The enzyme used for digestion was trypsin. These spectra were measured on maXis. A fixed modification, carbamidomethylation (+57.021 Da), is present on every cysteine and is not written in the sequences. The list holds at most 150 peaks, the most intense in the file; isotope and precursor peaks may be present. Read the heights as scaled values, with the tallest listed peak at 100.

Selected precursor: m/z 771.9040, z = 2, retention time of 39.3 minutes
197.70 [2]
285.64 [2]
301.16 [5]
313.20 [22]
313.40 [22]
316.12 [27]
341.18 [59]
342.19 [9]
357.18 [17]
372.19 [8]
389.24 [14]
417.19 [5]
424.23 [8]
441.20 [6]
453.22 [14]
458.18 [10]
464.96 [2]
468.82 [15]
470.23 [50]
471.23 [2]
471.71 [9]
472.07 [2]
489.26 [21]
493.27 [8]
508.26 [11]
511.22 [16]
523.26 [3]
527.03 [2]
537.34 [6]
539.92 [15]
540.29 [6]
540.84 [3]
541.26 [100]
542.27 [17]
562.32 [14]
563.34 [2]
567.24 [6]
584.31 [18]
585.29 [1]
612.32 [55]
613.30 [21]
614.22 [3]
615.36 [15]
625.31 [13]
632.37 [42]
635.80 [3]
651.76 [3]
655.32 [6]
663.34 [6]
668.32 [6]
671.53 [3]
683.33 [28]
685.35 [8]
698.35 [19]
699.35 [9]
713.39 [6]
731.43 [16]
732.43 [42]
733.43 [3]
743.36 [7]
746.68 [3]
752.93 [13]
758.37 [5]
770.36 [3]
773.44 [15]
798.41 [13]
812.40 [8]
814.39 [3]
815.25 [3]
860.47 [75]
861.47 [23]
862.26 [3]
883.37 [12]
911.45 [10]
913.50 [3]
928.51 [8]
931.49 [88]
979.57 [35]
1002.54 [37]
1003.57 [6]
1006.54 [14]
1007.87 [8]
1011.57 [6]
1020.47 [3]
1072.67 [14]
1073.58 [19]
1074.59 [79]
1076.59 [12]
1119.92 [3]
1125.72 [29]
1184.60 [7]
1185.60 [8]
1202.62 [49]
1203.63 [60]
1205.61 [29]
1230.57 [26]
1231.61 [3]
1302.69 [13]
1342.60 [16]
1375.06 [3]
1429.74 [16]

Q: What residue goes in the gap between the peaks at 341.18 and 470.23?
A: gap=129.05; residue=glutamate (E); residue mass=129.04

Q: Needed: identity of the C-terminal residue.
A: Lysine, symbol K.

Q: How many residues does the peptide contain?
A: The peptide is 16 residues long.

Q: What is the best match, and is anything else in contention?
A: [+42.0106]-AAGVEAAAEVAATEIK
Assignment confidence: very high, 99%

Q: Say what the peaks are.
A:
- y3+, 389.24
- y6+, 632.37
- y7+, 731.43
- y8+, 860.47
- y9+, 931.49
- y10+, 1002.54
- y11+, 1073.58
- y12+, 1202.62
- y15+, 1429.74
- b4+, 341.18
- b5+, 470.23
- b6+, 541.26
- b8+, 683.33
- b10+, 911.45
- y9-H2O+, 913.50
- y10-NH3++, 493.27
- y12-H2O+, 1184.60
- y12-NH3+, 1185.60
- b6-H2O+, 523.26
- AGVE internal, 357.18
- b4+ M+1, 342.19
- b6+ M+1, 542.27
- y8+ M+1, 861.47
- y12+ M+1, 1203.63

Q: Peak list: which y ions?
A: y3, y6, y7, y8, y9, y10, y11, y12 and y15.

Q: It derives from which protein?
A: Heterogeneous nuclear ribonucleoprotein M (HNRNPM, P52272), residues 2 to 17.

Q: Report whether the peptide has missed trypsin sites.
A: None were missed.